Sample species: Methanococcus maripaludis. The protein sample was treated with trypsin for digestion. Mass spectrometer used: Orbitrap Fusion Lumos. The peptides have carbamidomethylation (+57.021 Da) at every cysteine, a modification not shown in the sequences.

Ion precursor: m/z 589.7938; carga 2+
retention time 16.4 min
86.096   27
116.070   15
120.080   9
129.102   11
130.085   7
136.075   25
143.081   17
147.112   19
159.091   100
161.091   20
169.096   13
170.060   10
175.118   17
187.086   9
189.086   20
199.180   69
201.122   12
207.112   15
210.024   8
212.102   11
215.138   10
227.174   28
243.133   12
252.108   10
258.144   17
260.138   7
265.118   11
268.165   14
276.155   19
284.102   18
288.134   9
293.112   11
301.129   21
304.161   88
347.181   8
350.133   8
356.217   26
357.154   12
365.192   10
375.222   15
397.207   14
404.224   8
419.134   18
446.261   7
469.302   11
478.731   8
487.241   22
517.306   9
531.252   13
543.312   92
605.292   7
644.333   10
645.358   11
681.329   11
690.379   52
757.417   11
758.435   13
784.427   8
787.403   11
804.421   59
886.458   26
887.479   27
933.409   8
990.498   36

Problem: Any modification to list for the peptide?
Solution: No, nothing to report.

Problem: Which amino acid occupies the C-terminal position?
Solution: K, that is, lysine.

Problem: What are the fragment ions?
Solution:
147.112	y1 +K
276.155	y2 +E
375.222	y3 +V
446.261	y4 +A
543.312	y5 +P
690.379	y6 +F
804.421	y7 +N
990.498	y8 +W
189.086	b2 +ST
129.102	y1-H2O
130.085	y1-NH3
258.144	y2-H2O
487.241	y8-NH3++
357.154	b3-H2O
161.091	a2
169.096	PA internal
260.138	TW-CO internal
268.165	PAV internal
288.134	TW internal
301.129	WN internal
397.207	PAVE internal
120.080	imm. F
159.091	imm. W

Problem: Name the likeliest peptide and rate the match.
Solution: STWNFPAVEK, 0.99